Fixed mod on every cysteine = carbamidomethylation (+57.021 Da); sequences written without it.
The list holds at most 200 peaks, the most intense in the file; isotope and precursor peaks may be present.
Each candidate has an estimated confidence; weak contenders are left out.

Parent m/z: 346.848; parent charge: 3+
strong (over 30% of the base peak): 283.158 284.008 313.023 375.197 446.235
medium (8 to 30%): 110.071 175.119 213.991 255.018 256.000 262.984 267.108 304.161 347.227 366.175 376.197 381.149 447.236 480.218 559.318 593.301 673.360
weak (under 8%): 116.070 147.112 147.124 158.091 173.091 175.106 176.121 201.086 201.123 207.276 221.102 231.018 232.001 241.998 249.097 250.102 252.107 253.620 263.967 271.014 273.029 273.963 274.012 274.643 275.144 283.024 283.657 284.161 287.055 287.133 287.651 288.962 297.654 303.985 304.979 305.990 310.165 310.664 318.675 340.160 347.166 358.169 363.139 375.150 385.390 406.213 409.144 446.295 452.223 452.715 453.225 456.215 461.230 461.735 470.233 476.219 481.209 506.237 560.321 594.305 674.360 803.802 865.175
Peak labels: 110.071 immonium H, 158.091 y1-NH3, 175.119 y1, 176.121 y1 13C, 201.123 a2, 287.133 y2-NH3, 304.161 y2, 358.169 y3-NH3, 363.139 EHN-H2O internal, 366.175 b3, 375.197 y3, 376.197 y3 13C, 381.149 EHN internal, 446.235 y4, 447.236 y4 13C, 452.223 a4, 461.230 y8-H2O(2+), 470.233 y8(2+), 480.218 b4, 559.318 y5, 560.321 y5 13C, 593.301 b5, 594.305 b5 13C, 673.360 y6, 674.360 y6 13C
Possible identities:
  VEHNLAAER, 99%
Elemental formula: C43H71N15O15
Matched intensity: 39%
Protein: Acetyl-coenzyme A thioesterase (ACOT12, Q8WYK0)
Organism: Homo sapiens
Measured neutral mass: 1037.522 Da

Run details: Source species: Homo sapiens. For these spectra the fragmentation method was HCD.